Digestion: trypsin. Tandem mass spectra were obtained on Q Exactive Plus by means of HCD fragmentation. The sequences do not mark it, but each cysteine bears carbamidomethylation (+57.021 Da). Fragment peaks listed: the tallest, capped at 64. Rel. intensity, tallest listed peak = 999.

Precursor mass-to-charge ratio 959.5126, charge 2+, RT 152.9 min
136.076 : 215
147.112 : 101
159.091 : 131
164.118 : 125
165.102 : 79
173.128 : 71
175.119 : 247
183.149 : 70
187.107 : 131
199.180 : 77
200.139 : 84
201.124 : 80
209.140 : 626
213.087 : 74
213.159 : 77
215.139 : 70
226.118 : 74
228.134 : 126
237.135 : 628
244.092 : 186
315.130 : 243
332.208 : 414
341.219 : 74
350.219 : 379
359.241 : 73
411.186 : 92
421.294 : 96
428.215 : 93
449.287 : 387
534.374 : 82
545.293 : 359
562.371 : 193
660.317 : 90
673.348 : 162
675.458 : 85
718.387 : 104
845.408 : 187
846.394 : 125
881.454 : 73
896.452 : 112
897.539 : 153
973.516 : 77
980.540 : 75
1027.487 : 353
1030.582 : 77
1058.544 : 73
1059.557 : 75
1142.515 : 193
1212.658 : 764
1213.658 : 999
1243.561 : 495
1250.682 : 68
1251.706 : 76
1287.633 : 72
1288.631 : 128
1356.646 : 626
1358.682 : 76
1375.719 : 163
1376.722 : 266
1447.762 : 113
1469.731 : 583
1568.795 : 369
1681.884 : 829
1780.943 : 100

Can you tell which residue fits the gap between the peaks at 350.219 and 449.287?
The gap amounts to 99.068; the matching residue is valine (V) at residue mass 99.068.

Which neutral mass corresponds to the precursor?
With 1.00728 as the proton mass, (m/z − 1.00728) × 2 = 1917.011 Da.

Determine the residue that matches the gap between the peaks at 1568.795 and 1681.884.
Here the gap is 113.089, a match for leucine or isoleucine (L/I) with its residue mass of 113.084.

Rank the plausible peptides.
HVLVILTDMSSYAEALR
Confidence: 99%
Also possible: none close

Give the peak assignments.
136.076,Y immonium
175.119,y1
209.140,a2
213.159,int(VL)
215.139,int(LT)
237.135,b2
332.208,b3-H2O
350.219,b3
359.241,y3
421.294,a4
449.287,b4
534.374,a5
562.371,b5
675.458,b6
896.452,y8
1027.487,y9
1142.515,y10
1243.561,y11
1356.646,y12
1469.731,y13
1568.795,y14
1681.884,y15
1780.943,y16

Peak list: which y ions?
y1, y3, y8, y9, y10, y11, y12, y13, y14, y15 and y16.

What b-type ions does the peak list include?
b2, b3, b4, b5 and b6.